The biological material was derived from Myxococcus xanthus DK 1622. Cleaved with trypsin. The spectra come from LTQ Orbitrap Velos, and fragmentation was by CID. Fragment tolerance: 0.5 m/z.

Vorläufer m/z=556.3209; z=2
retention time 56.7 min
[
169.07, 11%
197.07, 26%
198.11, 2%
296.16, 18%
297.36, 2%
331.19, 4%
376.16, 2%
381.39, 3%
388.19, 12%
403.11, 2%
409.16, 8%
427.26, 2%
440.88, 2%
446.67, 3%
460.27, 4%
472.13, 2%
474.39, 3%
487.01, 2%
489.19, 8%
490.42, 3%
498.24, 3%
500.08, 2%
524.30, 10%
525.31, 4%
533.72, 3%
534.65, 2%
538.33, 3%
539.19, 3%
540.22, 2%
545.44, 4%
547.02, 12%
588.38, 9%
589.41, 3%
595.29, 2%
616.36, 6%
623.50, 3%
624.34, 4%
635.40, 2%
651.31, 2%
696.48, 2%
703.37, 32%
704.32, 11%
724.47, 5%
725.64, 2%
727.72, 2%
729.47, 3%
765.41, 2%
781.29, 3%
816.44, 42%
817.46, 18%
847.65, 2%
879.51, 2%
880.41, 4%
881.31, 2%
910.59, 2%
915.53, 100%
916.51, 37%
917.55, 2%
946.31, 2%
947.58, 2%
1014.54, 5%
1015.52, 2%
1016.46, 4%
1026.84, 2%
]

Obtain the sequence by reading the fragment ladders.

Precursor: m/z 556.3209; charge: 2+; neutral mass: 1110.627 Da.

y series, reading in from the C-terminus, initial value water plus a proton (19.018):
y? 331.19: +312.17 = possibly R + R
y? 388.19: +57.00 = G
y? 489.19: +101.00 = T
y? 588.38: +99.19 = V
y? 703.37: +114.99 = D
y? 816.44: +113.07 = L/I
y? 915.53: +99.09 = V
y? 1014.54: +99.01 = V
Last y -> MH+ (whole peptide): 97.09 = P

b ladder, read from the N-terminal end, beginning with a proton (1.007):
b2 197.07: +196.06 = maybe P + V; order not shown
b3 296.16: +99.09 = V
b5 524.30: +228.14 = maybe D + L/I, or E + V, or M + P, or N + N; order not shown
b6 623.50: +99.20 = V
b7 724.47: +100.97 = T
b8 781.29: +56.82 = G
Delta mass, final b ion to full peptide (MH+ minus water): 312.33 = possibly R + R

That gives PVVLDVTG{312.17}; these steps do not settle the rest. Any L could be I.

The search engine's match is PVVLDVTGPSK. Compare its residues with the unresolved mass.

- PSK: calculated 312.180, observed 312.17
Calculated mass 1110.628 Da; observed 1110.627 Da.

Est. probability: 99%
Annotation: y3 at 331.19 | y4 at 388.19 | y5 at 489.19 | y6 at 588.38 | y7 at 703.37 | y8 at 816.44 | y9 at 915.53 | y10 at 1014.54 | b2 at 197.07 | b3 at 296.16 | b5 at 524.30 | b6 at 623.50 | b7 at 724.47 | b8 at 781.29 | a2 at 169.07 | a4 at 381.39 | a7 at 696.48 | p-H2O++ at 547.02 | b5 isotope at 525.31 | y6 isotope at 589.41 | y7 isotope at 704.32 | b7 isotope at 725.64 | y8 isotope at 817.46 | y9 isotope at 916.51 | y10 isotope at 1015.52